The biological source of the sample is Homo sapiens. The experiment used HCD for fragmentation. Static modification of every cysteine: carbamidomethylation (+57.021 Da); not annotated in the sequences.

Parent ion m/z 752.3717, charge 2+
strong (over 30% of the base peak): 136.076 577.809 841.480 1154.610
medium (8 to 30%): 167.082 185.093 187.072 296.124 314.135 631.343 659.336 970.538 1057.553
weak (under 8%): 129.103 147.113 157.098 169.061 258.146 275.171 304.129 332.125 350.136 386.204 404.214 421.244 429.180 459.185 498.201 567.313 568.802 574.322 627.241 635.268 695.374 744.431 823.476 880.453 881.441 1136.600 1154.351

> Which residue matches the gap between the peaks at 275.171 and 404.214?
Gap 129.043: glutamate (E), residue mass 129.043.

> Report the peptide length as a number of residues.
Its length is 14 residues.

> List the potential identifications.
EGYPSEPLGGLEQK 0.99

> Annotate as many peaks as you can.
129.103 [y1-H2O], 136.076 [Y immonium], 147.113 [y1], 157.098 [internal PS-CO], 167.082 [internal PS-H2O], 169.061 [b2-H2O], 185.093 [internal PS], 187.072 [b2], 258.146 [y2-NH3], 275.171 [y2], 296.124 [internal PSE-H2O], 314.135 [internal PSE], 332.125 [b3-H2O], 350.136 [b3], 386.204 [y3-H2O], 404.214 [y3], 421.244 [y8 2+], 429.180 [b4-H2O], 567.313 [internal PLGGLE], 568.802 [y11-H2O 2+], 574.322 [y5], 577.809 [y11 2+], 631.343 [y6], 659.336 [y12 2+], 744.431 [y7], 823.476 [y8-H2O], 841.480 [y8], 1057.553 [y10], 1136.600 [y11-H2O], 1154.610 [y11]

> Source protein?
Protein FAM234B (FAM234B, A2RU67), residues 80 to 93.

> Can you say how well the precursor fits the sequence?
Calculated m/z: 752.3699; error: +2.4 ppm.

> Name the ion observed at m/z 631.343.
m/z 631.343 is due to y6, that is, the last 6 residues (GGLEQK), charge 1+.

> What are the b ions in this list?
b2 and b3.